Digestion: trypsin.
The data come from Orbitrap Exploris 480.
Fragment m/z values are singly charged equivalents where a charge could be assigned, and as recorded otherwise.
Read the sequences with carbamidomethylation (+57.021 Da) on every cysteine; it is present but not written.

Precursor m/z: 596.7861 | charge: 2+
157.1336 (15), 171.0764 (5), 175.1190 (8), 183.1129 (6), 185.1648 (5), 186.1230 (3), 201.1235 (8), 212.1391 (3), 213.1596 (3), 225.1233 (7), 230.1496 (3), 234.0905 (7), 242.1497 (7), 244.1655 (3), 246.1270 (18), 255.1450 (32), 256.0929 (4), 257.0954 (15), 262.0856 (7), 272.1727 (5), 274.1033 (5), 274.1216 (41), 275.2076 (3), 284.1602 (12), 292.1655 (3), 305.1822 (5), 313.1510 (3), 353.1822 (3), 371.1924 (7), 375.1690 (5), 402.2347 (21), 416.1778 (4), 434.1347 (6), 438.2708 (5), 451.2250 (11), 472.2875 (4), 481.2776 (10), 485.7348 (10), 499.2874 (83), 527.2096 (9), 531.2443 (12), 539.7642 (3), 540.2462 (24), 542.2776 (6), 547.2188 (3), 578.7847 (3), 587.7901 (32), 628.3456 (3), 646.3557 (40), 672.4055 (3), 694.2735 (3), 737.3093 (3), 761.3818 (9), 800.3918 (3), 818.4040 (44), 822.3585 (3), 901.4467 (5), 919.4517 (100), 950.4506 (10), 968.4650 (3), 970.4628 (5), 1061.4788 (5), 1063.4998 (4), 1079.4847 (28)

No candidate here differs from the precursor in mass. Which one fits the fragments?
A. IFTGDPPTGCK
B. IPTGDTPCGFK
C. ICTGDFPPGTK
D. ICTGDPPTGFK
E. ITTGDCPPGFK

Answer: C
Matched b and y ions stand at 2 for A, 2 for B, 12 for C, 9 for D and 2 for E.

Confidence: near certain, 99%
Ions assigned: y2-H2O (230.15), int CT-CO (234.09), a2 (246.13), int TGD-H2O (256.09), int CT (262.09), int TGD (274.10), b2 (274.12), y3 (305.18), int PPGT (353.18), b3 (375.17), y4 (402.23), int CTGD (434.13), y9-H2O²⁺ (451.23), y5-H2O (481.28), y5 (499.29), y10-H2O²⁺ (531.24), y10²⁺ (540.25), b5 (547.22), y6-H2O (628.35), y6 (646.36), y7 (761.38), y8-H2O (800.39), y8 (818.40), y9-H2O (901.45), y9 (919.45), y10-H2O (1061.48), y10 (1079.48)